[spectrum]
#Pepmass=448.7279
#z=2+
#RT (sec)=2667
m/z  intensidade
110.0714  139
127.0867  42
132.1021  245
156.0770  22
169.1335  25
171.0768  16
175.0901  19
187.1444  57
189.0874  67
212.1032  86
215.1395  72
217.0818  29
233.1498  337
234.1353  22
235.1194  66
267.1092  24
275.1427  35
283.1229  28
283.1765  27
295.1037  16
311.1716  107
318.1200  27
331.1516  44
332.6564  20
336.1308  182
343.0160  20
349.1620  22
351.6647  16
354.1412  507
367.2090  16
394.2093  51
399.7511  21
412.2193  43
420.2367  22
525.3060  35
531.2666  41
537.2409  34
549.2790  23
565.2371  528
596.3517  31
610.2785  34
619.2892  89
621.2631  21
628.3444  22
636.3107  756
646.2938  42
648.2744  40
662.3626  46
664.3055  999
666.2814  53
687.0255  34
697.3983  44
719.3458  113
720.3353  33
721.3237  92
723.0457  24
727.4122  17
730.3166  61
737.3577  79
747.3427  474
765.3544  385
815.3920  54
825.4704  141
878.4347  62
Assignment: SEHPNVTL, 0.99
Modifications: none | Elemental formula: C38H61N11O14 | Error: +1.5 ppm | Share of listed intensity explained: 78% | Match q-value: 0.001 | Source protein: DNA dC->dU-editing enzyme APOBEC-3B (APOBEC3B, Q9UH17) | Species: Homo sapiens | Observed mass: 895.441 Da | Order not shown by the fragments: S1-E2, P4-N5
Interpreted peaks: 110.0714 -> imm(H) | 132.1021 -> y1 | 189.0874 -> a2 | 212.1032 -> int PN | 215.1395 -> y2-H2O | 217.0818 -> b2 | 233.1498 -> y2 | 235.1194 -> int HP | 267.1092 -> int EH | 283.1229 -> b5^2+ | 311.1716 -> int PNV | 332.6564 -> b6^2+ | 336.1308 -> b3-H2O | 349.1620 -> int HPN | 354.1412 -> b3 | 412.2193 -> int PNVT | 525.3060 -> y5-H2O | 537.2409 -> a5 | 565.2371 -> b5 | 636.3107 -> a6 | 646.2938 -> b6-H2O | 662.3626 -> y6-H2O | 664.3055 -> b6 | 737.3577 -> a7 | 747.3427 -> b7-H2O | 765.3544 -> b7

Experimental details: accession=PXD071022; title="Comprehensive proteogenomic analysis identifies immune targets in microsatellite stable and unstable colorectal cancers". Sample: Homo sapiens. Conditions of this sample: material: primary tumor tissue (colon); clinical group: colorectal adenocarcinoma; extract: HLA class I peptides (W6/32 immunoprecipitation). The workflow contained no protease digestion step. Spectrometer: Orbitrap Ascend.